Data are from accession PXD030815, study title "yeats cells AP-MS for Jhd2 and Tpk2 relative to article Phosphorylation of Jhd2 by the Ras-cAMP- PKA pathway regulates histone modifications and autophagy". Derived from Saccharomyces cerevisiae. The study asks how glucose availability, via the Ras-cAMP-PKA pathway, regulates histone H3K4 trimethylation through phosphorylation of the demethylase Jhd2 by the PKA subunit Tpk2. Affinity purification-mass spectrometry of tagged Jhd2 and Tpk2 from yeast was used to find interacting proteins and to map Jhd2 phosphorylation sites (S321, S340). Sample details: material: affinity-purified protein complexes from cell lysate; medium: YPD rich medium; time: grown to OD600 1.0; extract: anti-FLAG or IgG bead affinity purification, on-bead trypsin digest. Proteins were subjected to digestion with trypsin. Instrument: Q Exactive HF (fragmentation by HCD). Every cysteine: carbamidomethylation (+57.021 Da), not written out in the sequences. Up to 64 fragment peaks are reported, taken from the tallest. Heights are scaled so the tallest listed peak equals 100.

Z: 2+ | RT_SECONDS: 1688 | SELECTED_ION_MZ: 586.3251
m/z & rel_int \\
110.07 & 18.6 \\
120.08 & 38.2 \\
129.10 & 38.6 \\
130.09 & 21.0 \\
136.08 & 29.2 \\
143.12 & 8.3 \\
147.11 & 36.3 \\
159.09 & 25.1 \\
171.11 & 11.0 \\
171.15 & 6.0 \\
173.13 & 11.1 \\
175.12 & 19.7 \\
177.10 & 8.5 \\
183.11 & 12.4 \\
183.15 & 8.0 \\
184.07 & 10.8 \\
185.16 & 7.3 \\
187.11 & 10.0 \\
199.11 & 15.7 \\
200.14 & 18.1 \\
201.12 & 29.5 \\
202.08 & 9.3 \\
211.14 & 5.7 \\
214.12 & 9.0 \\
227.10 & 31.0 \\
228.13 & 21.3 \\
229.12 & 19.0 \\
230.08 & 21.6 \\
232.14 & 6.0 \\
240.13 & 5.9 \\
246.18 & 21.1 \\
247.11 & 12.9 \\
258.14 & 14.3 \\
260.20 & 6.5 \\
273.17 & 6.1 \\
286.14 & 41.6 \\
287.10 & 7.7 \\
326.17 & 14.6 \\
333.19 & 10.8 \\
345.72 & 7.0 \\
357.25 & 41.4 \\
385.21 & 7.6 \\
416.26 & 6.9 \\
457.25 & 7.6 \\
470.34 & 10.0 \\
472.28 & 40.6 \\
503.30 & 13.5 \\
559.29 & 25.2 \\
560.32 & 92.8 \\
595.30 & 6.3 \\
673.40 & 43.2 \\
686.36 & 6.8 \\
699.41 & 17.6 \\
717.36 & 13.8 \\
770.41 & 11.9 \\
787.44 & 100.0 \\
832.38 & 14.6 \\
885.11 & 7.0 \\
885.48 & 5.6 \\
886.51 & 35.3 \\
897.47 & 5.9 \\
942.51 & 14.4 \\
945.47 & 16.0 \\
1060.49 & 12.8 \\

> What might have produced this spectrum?
1) GDIVNLGSIAGR [99%]

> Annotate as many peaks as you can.
  175.12 y1
  232.14 y2
  258.14 a3
  286.14 b3
  385.21 b4
  416.26 y4
  503.30 y5
  560.32 y6
  673.40 y7
  770.41 y8-NH3
  787.44 y8
  886.51 y9

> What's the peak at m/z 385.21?
m/z 385.21 is labelled b4, which refers to the first 4 residues (GDIV), charge 1+.

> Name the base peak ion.
Ion y8 is the peak at m/z 787.44: the last 8 residues (NLGSIAGR), charge 1+.

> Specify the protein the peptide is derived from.
NADP-dependent 3-hydroxy acid dehydrogenase (YMR226C, Q05016), residues 148 to 159.

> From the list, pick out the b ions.
b3 and b4.